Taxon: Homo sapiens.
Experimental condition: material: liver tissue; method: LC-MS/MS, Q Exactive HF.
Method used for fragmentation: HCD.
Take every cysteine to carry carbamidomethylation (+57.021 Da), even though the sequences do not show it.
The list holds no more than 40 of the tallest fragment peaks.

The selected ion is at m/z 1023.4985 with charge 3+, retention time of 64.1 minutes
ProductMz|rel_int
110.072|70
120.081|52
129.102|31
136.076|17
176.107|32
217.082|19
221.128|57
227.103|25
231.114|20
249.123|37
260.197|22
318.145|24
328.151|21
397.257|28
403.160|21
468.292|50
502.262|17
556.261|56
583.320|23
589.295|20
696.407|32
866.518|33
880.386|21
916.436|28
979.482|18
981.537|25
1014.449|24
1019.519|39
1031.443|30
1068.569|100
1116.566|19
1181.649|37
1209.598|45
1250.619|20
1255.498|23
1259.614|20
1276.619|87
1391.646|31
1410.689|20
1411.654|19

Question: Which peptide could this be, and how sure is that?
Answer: FTSESVGEGHPDKICDQISDAVLDAHLK
P(correct): 0.90
Close rivals: none in contention

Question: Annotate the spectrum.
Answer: 260.197 y_2, 397.257 y_3, 468.292 y_4, 583.320 y_5, 696.407 y_6, 866.518 y_8, 981.537 y_9, 1068.569 y_10, 1181.649 y_11, 1019.519 y_18^2, 1116.566 y_20^2, 1209.598 y_22^2, 1410.689 y_26^2, 249.123 b_2, 1031.443 b_10, 880.386 b_16^2, 129.102 y_1-H2O, 1250.619 y_23-NH3^2, 231.114 b_2-H2O, 318.145 b_3-H2O, 221.128 a_2, 217.082 int. SE, 110.072 imm. H, 120.081 imm. F

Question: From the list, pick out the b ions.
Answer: b2, b10 and b16.

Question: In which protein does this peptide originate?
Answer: S-adenosylmethionine synthase isoform type-1 (MAT1A, Q00266), residues 20 to 47.

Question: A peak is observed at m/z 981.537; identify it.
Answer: The ion y_9 accounts for m/z 981.537: the last 9 residues (DAVLDAHLK), charge 1+.

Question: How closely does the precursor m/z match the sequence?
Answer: Compared with the calculated m/z (1023.4925), the error amounts to +5.9 ppm.